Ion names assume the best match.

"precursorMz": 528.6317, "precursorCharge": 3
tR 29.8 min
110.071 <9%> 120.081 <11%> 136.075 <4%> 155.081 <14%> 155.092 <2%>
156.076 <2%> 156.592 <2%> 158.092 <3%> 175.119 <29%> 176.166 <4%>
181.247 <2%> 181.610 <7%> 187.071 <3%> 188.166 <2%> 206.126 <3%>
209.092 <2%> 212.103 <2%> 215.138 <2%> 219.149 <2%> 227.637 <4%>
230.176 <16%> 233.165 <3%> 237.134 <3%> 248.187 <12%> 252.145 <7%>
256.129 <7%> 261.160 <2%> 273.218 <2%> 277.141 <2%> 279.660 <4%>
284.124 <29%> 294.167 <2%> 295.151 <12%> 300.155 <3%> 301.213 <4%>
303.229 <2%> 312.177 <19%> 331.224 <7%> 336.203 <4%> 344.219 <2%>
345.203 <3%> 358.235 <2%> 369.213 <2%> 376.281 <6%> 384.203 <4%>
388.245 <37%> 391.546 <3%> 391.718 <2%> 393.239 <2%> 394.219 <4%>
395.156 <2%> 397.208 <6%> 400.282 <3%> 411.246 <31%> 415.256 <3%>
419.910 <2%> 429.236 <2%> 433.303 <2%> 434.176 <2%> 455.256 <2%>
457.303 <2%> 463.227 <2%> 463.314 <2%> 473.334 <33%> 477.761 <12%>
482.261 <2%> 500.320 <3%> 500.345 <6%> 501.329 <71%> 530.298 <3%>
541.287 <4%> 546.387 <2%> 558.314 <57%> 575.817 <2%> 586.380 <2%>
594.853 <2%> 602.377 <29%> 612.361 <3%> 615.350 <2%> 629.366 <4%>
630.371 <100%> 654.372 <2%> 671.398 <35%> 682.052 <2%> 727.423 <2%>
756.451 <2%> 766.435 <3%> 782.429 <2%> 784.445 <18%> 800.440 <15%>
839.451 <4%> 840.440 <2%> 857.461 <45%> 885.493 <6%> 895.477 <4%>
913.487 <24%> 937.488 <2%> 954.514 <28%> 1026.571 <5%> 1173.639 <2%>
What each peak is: b4 (630.371) | y4 (558.314) | y7 (857.461) | y5 (671.398) | y3 (411.246) | EPG internal (284.124) | y1 (175.119) | y8 (954.514) | b7 (913.487) | y2 (312.177) | b6 (784.445) | y6 (800.440) | PG internal (155.081) | y8++ (477.761) | y2-NH3 (295.151) | imm(F) (120.081) | imm(H) (110.071) | a7 (885.493) | GLEP internal (397.208) | b8 (1026.571) | y7-H2O (839.451) | y5++ (336.203) | b7-H2O (895.477) | FVH internal (384.203) | y4++ (279.660) | y3-NH3 (394.219) | y4-NH3 (541.287) | VH internal (237.134) | GLE internal (300.155) | b6-H2O (766.435) | LF-CO internal (233.165) | GE internal (187.071) | b4-H2O (612.361) | y3++ (206.126) | y1-NH3 (158.092) | y6-H2O (782.429) | y7++ (429.236) | LF internal (261.160) | y7-NH3 (840.440) | b5 (727.423) | y2-H2O (294.167) | b9 (1173.639) | y2++ (156.592) | y8-NH3 (937.488) | y5-NH3 (654.372) | y6-H2O++ (391.718)
ID: (+229.16)-TGLEPGELFVHR, firm, 99%
Modified residues: a TMT 6/10/11-plex tag on the N-terminus
Elemental formula: C69[13C]4H115N18[15N]O20
Theoretical neutral mass: 1582.8670 Da
Share of listed intensity explained: 63%
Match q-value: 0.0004
Source protein: Carbonic anhydrase 2 (can, P61517)
Peptide ends: one end was not made by the enzyme
Order not fixed by the main ion series: T1-E4

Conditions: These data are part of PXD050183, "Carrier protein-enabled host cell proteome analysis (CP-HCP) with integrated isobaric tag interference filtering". Taxon: Escherichia coli. Experimental condition: strain: DH5-alpha; material: cell lysate digest; medium: LB broth. Cleaved with trypsin. Spectra were acquired by HCD fragmentation; the instrument was Orbitrap Fusion.